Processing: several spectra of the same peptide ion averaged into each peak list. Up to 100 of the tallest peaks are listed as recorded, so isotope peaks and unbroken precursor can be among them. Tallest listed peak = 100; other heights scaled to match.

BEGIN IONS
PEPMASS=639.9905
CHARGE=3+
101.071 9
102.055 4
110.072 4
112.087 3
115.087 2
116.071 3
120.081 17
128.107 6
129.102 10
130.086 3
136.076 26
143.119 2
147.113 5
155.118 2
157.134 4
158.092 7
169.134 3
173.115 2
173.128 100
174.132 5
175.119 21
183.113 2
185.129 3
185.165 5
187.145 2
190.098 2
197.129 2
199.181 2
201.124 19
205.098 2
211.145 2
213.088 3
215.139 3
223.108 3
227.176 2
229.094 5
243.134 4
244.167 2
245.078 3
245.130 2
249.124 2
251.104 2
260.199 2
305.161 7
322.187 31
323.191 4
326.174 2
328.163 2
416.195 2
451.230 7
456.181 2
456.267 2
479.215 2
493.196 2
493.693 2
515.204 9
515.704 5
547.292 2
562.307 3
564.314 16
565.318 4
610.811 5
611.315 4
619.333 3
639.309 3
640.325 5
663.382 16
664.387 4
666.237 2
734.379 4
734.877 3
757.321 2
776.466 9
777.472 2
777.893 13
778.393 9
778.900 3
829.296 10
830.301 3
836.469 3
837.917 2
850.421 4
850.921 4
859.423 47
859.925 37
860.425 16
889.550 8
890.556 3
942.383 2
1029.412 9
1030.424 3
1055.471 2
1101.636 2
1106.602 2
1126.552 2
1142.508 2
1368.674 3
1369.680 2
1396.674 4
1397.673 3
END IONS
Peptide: TVYSTENPDLLVLEFR + a sodium ion in place of a proton (+21.982 Da) (site open) (prob. 99%)
Source protein: Phosphoribosylaminoimidazole-succinocarboxamide synthase (purC, P0A7D7)
Residues: 14-29
Protein's organism: Escherichia coli
Annotated peaks:
173.13 a2
859.42 y14(2+)
859.93 y14(2+) M+1
322.19 y2
136.08 Y immonium
175.12 y1
201.12 b2
120.08 F immonium
564.31 y4
663.38 y5
860.43 y14(2+) M+2
777.89 y13(2+)
778.39 y13(2+) M+1
776.47 y6
1029.41 b9
889.55 y7
305.16 y2-17
158.09 y1-17
174.13 a2 M+1
664.39 y5 M+1
850.42 y14-18(2+)
565.32 y4 M+1
850.92 y14-18(2+) M+1
102.06 E immonium
323.19 y2 M+1
734.38 y12(2+)
243.13 internal LE
215.14 internal LE-28
778.90 y13(2+) M+2
1030.42 b9 M+1
734.88 y12(2+) M+1
890.56 y7 M+1
213.09 internal PD
112.09 R-17 immonium
223.11 internal YS-28
1101.64 y9
1142.51 b10
777.47 y6 M+1
547.29 y4-17
199.18 internal LL-28
326.17 internal PDL
227.18 internal LL
183.11 b2-18
251.10 internal YS

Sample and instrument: The sample is from Escherichia coli. Fragmentation by HCD.